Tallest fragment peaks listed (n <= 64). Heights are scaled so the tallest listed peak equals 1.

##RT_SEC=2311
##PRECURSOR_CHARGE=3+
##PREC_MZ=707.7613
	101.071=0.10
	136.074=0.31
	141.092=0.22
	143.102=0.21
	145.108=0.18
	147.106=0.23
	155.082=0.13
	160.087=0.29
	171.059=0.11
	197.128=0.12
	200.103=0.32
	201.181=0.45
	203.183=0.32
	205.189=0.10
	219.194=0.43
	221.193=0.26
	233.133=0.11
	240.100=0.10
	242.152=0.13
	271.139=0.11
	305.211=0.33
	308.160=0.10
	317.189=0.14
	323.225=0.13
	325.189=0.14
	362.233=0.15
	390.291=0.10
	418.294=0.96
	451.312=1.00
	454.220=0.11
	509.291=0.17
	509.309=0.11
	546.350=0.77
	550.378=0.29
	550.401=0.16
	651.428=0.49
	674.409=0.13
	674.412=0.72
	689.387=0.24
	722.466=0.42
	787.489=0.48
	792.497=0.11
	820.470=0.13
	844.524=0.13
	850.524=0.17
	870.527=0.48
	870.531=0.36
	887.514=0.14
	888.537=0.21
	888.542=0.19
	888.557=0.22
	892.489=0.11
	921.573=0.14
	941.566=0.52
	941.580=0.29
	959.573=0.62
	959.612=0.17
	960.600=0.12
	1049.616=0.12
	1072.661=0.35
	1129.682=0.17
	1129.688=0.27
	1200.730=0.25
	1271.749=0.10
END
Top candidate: [iTRAQ8plex]-IQQLTALGAAQATVK[iTRAQ8plex], probability 99%
Mods: an iTRAQ 8-plex tag on the N-terminus and an iTRAQ 8-plex tag on K15; Elemental formula: C80[13C]14H165N25[15N]2O27; Monoisotopic mass: 2120.2779 Da; Error: -7.4 ppm; Bond coverage: 14 of 14; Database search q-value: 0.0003; Taxon: Mus musculus; Observed mass: 2120.262 Da
Fragment matches:
- imm. Q, 101.071
- internal AQ, 200.103
- internal AAQ, 271.139
- whole tag, 305.211
- b1, 418.294
- y1, 451.312
- b2, 546.350
- y2, 550.378
- y3, 651.428
- b3, 674.412
- y4, 722.466
- b4, 787.489
- y5, 850.524
- b5-H2O, 870.531
- b5, 888.542
- y6, 921.573
- b6-H2O, 941.566
- b6, 959.573
- y8, 1049.616
- b7, 1072.661
- b8, 1129.688
- b9, 1200.730
- b10, 1271.749

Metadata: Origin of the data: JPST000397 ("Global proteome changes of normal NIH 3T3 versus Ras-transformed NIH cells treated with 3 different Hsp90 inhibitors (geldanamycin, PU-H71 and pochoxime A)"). Origin (species): Mus musculus. Conditions of this sample: material: cultured fibroblast cells; time: 24 h treatment; medium: DMEM with 10% fetal bovine serum; mixed in run: normal NIH-3T3 and Ras-transformed NIH-3T3 cells treated with vehicle (DMSO), geldanamycin, PU-H71 or pochoxime A. The enzyme used for digestion was trypsin. MS instrument: TripleTOF 5600.